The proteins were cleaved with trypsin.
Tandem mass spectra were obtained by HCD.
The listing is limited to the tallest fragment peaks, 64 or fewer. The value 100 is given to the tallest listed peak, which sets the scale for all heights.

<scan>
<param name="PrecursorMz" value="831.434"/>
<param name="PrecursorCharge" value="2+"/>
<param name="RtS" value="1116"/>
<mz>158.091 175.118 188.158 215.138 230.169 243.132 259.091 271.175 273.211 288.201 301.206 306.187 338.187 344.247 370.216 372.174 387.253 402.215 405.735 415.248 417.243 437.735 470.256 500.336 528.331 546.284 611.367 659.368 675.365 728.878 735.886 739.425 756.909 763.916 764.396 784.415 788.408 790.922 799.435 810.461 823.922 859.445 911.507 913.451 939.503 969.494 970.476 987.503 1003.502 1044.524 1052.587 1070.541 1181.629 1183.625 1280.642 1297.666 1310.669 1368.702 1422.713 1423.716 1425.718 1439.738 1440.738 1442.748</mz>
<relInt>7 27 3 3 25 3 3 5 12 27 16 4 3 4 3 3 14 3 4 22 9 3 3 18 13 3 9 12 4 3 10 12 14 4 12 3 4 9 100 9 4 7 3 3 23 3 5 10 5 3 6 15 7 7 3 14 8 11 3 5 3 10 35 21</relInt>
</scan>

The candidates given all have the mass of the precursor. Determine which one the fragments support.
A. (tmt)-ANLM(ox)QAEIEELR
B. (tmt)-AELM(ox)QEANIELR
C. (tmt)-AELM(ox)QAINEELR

Select A ((tmt)-ANLM(ox)QAEIEELR).

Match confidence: 99%
Fragment assignments:
y(1)-NH3: 158.091
y(1): 175.118
tag ion: 230.169
y(2)-NH3: 271.175
a(1): 273.211
y(2): 288.201
b(1): 301.206
int EIE: 372.174
a(2): 387.253
b(2): 415.248
y(3): 417.243
a(3): 500.336
b(3): 528.331
y(4): 546.284
b(4)-CH4SO: 611.367
y(5): 659.368
b(4): 675.365
b(5)-CH4SO: 739.425
y(6): 788.408
precursor-CH4SO(2+): 799.435
b(6)-CH4SO: 810.461
y(7): 859.445
b(7)-CH4SO: 939.503
y(8)-H2O: 969.494
y(8)-NH3: 970.476
y(8): 987.503
b(7): 1003.502
b(8)-CH4SO: 1052.587
y(9)-CH4SO: 1070.541
b(9)-CH4SO: 1181.629
y(10)-CH4SO: 1183.625
y(11)-CH4SO: 1297.666
b(10)-CH4SO: 1310.669